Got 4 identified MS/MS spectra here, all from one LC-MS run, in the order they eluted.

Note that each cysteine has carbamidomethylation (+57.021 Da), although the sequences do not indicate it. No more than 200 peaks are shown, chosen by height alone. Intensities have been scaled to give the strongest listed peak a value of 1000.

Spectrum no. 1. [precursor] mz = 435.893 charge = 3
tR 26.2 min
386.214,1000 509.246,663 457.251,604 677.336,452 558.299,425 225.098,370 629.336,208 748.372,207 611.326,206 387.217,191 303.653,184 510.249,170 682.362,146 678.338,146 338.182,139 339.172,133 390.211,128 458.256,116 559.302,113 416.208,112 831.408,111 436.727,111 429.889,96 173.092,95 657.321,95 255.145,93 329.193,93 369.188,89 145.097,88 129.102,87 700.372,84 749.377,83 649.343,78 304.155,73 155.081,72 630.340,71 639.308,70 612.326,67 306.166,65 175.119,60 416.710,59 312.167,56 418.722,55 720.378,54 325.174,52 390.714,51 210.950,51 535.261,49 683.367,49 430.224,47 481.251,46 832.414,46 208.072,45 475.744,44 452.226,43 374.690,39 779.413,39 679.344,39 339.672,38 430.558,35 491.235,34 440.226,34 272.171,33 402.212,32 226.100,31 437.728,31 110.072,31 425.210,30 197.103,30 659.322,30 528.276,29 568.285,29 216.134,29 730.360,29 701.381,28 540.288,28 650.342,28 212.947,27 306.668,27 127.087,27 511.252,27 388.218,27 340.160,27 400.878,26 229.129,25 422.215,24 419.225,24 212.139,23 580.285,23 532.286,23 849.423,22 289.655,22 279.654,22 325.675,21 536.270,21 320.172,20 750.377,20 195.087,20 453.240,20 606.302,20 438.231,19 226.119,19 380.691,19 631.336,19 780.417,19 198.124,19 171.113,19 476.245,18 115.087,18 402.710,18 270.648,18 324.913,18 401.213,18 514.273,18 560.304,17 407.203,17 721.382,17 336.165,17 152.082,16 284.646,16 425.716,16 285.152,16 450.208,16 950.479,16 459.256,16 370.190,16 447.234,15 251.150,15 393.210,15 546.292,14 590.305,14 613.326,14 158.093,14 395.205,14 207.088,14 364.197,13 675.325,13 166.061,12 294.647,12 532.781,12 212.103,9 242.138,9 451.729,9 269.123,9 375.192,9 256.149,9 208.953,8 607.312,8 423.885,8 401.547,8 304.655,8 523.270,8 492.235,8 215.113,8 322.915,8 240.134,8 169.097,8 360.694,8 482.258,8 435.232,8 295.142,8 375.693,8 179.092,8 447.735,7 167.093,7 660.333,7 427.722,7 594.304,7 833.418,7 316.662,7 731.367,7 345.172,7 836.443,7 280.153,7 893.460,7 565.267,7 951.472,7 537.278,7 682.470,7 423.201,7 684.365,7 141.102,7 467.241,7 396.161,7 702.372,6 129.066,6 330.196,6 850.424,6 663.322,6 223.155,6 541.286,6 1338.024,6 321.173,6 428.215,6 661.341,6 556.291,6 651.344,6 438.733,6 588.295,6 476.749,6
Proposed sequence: SHLGGGPAATAGGPR, probability 99%
Chemical formula: C54H88N20O18
Share of listed intensity explained: 85%
Residues whose order the peaks leave open: S1-H2
Interpreted peaks: 175.119 y1; 272.171 y2; 329.193 y3; 386.214 y4; 457.251 y5; 229.129 y5(2+); 558.299 y6; 279.654 y6(2+); 629.336 y7; 700.372 y8; 225.098 b2; 338.182 b3; 395.205 b4; 452.226 b5; 509.246 b6; 606.302 b7; 303.653 b7(2+); 677.336 b8; 339.172 b8(2+); 748.372 b9; 374.690 b9(2+); 849.423 b10; 425.210 b10(2+); 158.093 y1-17; 255.145 y2-17; 312.167 y3-17; 369.188 y4-17; 440.226 y5-17; 540.288 y6-18; 270.648 y6-18(2+); 611.326 y7-18; 306.166 y7-18(2+); 682.362 y8-18; 779.413 y9-18; 390.211 y9-18(2+); 836.443 y10-18; 418.722 y10-18(2+); 893.460 y11-18; 447.234 y11-18(2+); 950.479 y12-18; 475.744 y12-18(2+); 532.286 y13-18(2+); 532.781 y13-17(2+); 207.088 b2-18; 320.172 b3-18; 491.235 b6-18; 588.295 b7-18; 294.647 b7-18(2+); 659.322 b8-18; 730.360 b9-18; 831.408 b10-18; 416.208 b10-18(2+); 451.729 b11-18(2+); 197.103 a2; 481.251 a6; 649.343 a8; 720.378 a9; 429.889 p-18(3+); 127.087 internal-GP-28; 129.066 internal-AG; 141.102 internal-PA-28; 145.097 internal-AT-28; 155.081 internal-GP; 169.097 internal-PA; 171.113 internal-LG; 173.092 internal-AT; 212.103 internal-GGP; 223.155 internal-HL-28; 226.119 internal-GPA; 240.134 internal-PAA; 251.150 internal-HL; 269.123 internal-GGGP; 110.072 H immonium; 226.100 b2+i; 256.149 y2-17+i; 280.153 y6(2+)+i; 304.155 b7(2+)+i; 304.655 b7(2+)+2i; 306.668 y7-18(2+)+i; 321.173 b3-18+i; 330.196 y3+i; 339.672 b8(2+)+i; 370.190 y4-17+i; 375.192 b9(2+)+i; 375.693 b9(2+)+2i; 387.217 y4+i; 388.218 y4+2i; 390.714 y9-18(2+)+i; 416.710 b10-18(2+)+i; 419.225 y10-18(2+)+i; 425.716 b10(2+)+i; 430.224 p-18(3+)+i; 430.558 p-18(3+)+2i; 447.735 y11-18(2+)+i; 458.256 y5+i; 459.256 y5+2i; 476.245 y12-18(2+)+i; 476.749 y12-18(2+)+2i; 482.258 a6+i; 492.235 b6-18+i; 510.249 b6+i; 511.252 b6+2i; 559.302 y6+i; 560.304 y6+2i; 612.326 y7-18+i; 613.326 y7-18+2i; 630.340 y7+i; 650.342 a8+i; 651.344 a8+2i; 678.338 b8+i; 679.344 b8+2i; 683.367 y8-18+i; 684.365 y8-18+2i; 701.381 y8+i; 721.382 a9+i; 731.367 b9-18+i; 749.377 b9+i; 750.377 b9+2i; 780.417 y9-18+i; 832.414 b10-18+i; 833.418 b10-18+2i; 850.424 b10+i

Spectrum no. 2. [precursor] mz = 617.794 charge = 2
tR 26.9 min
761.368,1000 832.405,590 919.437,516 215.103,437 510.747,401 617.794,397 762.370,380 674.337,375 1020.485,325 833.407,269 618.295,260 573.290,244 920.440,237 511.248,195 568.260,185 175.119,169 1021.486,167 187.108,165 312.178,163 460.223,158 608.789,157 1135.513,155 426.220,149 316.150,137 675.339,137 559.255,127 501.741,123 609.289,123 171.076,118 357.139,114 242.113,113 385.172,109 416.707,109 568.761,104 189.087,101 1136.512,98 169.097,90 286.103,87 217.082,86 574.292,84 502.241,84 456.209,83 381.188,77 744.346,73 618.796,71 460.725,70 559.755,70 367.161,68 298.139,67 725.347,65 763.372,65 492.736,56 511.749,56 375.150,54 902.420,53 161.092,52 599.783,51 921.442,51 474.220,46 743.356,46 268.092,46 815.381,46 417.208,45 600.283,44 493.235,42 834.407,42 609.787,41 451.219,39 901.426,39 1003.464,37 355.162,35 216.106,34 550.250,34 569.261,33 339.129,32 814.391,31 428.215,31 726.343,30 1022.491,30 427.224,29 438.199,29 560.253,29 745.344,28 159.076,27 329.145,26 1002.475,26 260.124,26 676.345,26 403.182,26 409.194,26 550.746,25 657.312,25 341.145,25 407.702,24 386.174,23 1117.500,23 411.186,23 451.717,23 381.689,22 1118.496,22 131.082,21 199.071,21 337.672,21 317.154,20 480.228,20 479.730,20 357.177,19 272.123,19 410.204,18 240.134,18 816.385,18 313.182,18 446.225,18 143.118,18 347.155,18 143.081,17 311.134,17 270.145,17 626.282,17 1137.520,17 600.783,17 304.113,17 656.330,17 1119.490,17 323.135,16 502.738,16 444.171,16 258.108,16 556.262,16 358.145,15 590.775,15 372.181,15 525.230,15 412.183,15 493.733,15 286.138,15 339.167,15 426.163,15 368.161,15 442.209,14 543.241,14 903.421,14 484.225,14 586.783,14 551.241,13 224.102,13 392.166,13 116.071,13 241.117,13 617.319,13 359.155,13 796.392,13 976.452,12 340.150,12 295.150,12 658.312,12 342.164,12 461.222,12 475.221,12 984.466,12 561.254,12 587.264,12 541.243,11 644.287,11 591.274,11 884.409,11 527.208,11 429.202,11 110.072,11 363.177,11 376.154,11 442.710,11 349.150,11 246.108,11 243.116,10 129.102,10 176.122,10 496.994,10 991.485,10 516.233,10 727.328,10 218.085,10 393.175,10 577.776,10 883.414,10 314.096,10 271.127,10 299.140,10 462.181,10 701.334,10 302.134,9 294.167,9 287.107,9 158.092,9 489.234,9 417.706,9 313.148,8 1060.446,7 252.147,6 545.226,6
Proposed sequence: VDTSASTFNHR, probability 99%
Chemical formula: C51H79N17O19
Share of listed intensity explained: 86%
Residues whose order the peaks leave open: none
Interpreted peaks: 175.119 y1; 312.178 y2; 426.220 y3; 573.290 y4; 674.337 y5; 337.672 y5(2+); 761.368 y6; 381.188 y6(2+); 832.405 y7; 416.707 y7(2+); 919.437 y8; 460.223 y8(2+); 1020.485 y9; 510.747 y9(2+); 1135.513 y10; 568.260 y10(2+); 215.103 b2; 316.150 b3; 403.182 b4; 474.220 b5; 158.092 y1-17; 294.167 y2-18; 295.150 y2-17; 409.194 y3-17; 556.262 y4-17; 656.330 y5-18; 657.312 y5-17; 743.356 y6-18; 744.346 y6-17; 372.181 y6-18(2+); 814.391 y7-18; 815.381 y7-17; 407.702 y7-18(2+); 901.426 y8-18; 902.420 y8-17; 451.219 y8-18(2+); 1002.475 y9-18; 1003.464 y9-17; 501.741 y9-18(2+); 1117.500 y10-18; 559.255 y10-18(2+); 298.139 b3-18; 385.172 b4-18; 456.209 b5-18; 543.241 b6-18; 644.287 b7-18; 187.108 a2; 446.225 a5; 608.789 p-18(2+); 617.794 p(2+); 131.082 internal-SA-28; 159.076 internal-SA; 161.092 internal-TS-28; 171.076 internal-TS-18; 189.087 internal-TS; 199.071 internal-DT-18; 217.082 internal-DT; 242.113 internal-TSA-18; 246.108 internal-SAS; 260.124 internal-TSA; 286.103 internal-DTS-18; 304.113 internal-DTS; 347.155 internal-TSAS; 375.150 internal-DTSA; 110.072 H immonium; 176.122 y1+i; 216.106 b2+i; 218.085 internal-DT+i; 243.116 internal-TSA-18+i; 287.107 internal-DTS-18+i; 299.140 b3-18+i; 313.182 y2+i; 317.154 b3+i; 376.154 internal-DTSA+i; 381.689 y6(2+)+i; 386.174 b4-18+i; 417.208 y7(2+)+i; 417.706 y7(2+)+2i; 427.224 y3+i; 451.717 y8-18(2+)+i; 460.725 y8(2+)+i; 461.222 y8(2+)+2i; 475.221 b5+i; 502.241 y9-18(2+)+i; 502.738 y9-18(2+)+2i; 511.248 y9(2+)+i; 511.749 y9(2+)+2i; 559.755 y10-18(2+)+i; 560.253 y10-18(2+)+2i; 568.761 y10(2+)+i; 569.261 y10(2+)+2i; 574.292 y4+i; 609.289 p-18(2+)+i; 609.787 p-18(2+)+2i; 618.295 p(2+)+i; 618.796 p(2+)+2i; 658.312 y5-17+i; 675.339 y5+i; 676.345 y5+2i; 745.344 y6-17+i; 762.370 y6+i; 763.372 y6+2i; 816.385 y7-17+i; 833.407 y7+i; 834.407 y7+2i; 903.421 y8-17+i; 920.440 y8+i; 921.442 y8+2i; 1021.486 y9+i; 1022.491 y9+2i; 1118.496 y10-18+i; 1119.490 y10-18+2i; 1136.512 y10+i; 1137.520 y10+2i

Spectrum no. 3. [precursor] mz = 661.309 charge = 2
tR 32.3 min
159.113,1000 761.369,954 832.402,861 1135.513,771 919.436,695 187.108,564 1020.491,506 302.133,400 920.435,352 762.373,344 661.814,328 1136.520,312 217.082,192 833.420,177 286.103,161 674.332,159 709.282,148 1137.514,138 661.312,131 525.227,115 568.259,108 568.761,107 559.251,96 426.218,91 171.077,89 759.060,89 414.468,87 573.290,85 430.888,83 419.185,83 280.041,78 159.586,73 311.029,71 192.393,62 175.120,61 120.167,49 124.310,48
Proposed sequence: SVDTSASTFNHR, probability 99%
Chemical formula: C54H84N18O21
Share of listed intensity explained: 82%
Residues whose order the peaks leave open: S1-V2, N10-H11
Interpreted peaks: 175.120 y1; 426.218 y3; 573.290 y4; 674.332 y5; 761.369 y6; 832.402 y7; 919.436 y8; 1020.491 y9; 1135.513 y10; 568.259 y10(2+); 187.108 b2; 302.133 b3; 559.251 y10-18(2+); 159.113 a2; 661.312 p(2+); 217.082 internal-DT; 568.761 y10(2+)+i; 762.373 y6+i; 920.435 y8+i; 1136.520 y10+i; 1137.514 y10+2i

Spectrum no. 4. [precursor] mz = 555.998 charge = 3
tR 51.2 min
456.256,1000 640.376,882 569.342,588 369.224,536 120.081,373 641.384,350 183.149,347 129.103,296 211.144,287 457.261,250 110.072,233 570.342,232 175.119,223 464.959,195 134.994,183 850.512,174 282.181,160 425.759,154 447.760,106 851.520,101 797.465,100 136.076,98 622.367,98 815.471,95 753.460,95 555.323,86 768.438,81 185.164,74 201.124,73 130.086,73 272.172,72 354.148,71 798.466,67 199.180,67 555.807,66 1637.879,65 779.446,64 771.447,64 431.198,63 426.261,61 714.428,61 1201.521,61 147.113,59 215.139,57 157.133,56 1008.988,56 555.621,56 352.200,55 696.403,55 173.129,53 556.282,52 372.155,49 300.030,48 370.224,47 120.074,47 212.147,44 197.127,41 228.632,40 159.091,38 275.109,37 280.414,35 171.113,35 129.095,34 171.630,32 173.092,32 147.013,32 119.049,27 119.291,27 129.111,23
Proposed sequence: KSRVLMTPLALSPPR, probability 99%
Chemical formula: C74H132N22O19S
Share of listed intensity explained: 62%
Residues whose order the peaks leave open: K1-T7
Interpreted peaks: 175.119 y1; 272.172 y2; 369.224 y3; 456.256 y4; 228.632 y4(2+); 569.342 y5; 640.376 y6; 753.460 y7; 850.512 y8; 425.759 y8(2+); 352.200 y3-17; 622.367 y6-18; 173.129 internal-LS-28; 183.149 internal-PL-28; 201.124 internal-LS; 211.144 internal-PL; 282.181 internal-PLA; 212.147 internal-PL+i; 370.224 y3+i; 426.261 y8(2+)+i; 457.261 y4+i; 570.342 y5+i; 641.384 y6+i; 851.520 y8+i

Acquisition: The biological source of the sample is Homo sapiens. Note that fragmentation was by HCD.